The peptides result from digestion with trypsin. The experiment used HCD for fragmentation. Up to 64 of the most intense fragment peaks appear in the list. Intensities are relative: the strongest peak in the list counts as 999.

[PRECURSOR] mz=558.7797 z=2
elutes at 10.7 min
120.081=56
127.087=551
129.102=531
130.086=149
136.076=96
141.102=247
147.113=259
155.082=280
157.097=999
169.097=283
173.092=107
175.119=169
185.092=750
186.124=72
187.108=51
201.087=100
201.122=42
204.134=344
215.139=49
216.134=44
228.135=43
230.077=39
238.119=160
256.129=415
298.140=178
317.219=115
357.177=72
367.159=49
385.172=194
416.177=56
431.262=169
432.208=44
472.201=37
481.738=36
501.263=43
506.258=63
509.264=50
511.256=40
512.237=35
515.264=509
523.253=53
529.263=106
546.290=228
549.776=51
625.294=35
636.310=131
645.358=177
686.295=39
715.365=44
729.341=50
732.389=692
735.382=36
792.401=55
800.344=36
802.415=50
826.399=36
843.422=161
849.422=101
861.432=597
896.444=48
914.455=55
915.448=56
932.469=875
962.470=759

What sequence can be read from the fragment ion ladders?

The precursor's neutral mass is 1115.545 Da, given m/z 558.7797 and charge 2+.

y ladder from the C-terminus, baseline water + proton = 19.018:
y1 147.113: +128.095 = K
y2 204.134: +57.021 = G
y3 317.219: +113.085 = L/I
y4 431.262: +114.043 = N
y5 546.290: +115.028 = D
y6 645.358: +99.068 = V
y7 732.389: +87.031 = S
y8 861.432: +129.043 = E
y9 932.469: +71.037 = A
Remainder from the last y ion to MH+: 184.08 = a gap that fits P + S (order open)

b fragments, read from the N-terminus, starting with one proton (1.007):
b2 185.092: +184.085 = a gap that fits P + S (order open)
b3 256.129: +71.037 = A
b4 385.172: +129.043 = E
b5 472.201: +87.029 = S
b7 686.295: +214.094 = a gap that fits D + V (order open)
b8 800.344: +114.049 = N
Gap between the last b ion and the whole peptide (MH+, less water): 298.20 = a gap, not read here

Putting the steps together: [184.085]AESVDNLGK. This is not a full sequence. L = Leu or Ile.

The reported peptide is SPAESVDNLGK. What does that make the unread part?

184.085 Da is SP, whose residues add up to 184.085.
Peptide mass: 1115.546 Da (calculated).

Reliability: high
Peak assignments: 147.113 = y1; 204.134 = y2; 317.219 = y3; 431.262 = y4; 546.290 = y5; 645.358 = y6; 732.389 = y7; 861.432 = y8; 932.469 = y9; 515.264 = y10(2+); 185.092 = b2; 256.129 = b3; 385.172 = b4; 472.201 = b5; 686.295 = b7; 800.344 = b8; 129.102 = y1-18; 130.086 = y1-17; 186.124 = y2-18; 187.108 = y2-17; 529.263 = y5-17; 715.365 = y7-17; 843.422 = y8-18; 914.455 = y9-18; 915.448 = y9-17; 506.258 = y10-18(2+); 238.119 = b3-18; 367.159 = b4-18; 157.097 = a2; 228.135 = a3; 357.177 = a4; 549.776 = p-18(2+); 141.102 = int. PA-28; 169.097 = int. PA; 173.092 = int. AE-28; 201.087 = int. AE; 230.077 = int. DN; 298.140 = int. PAE; 416.177 = int. SVDN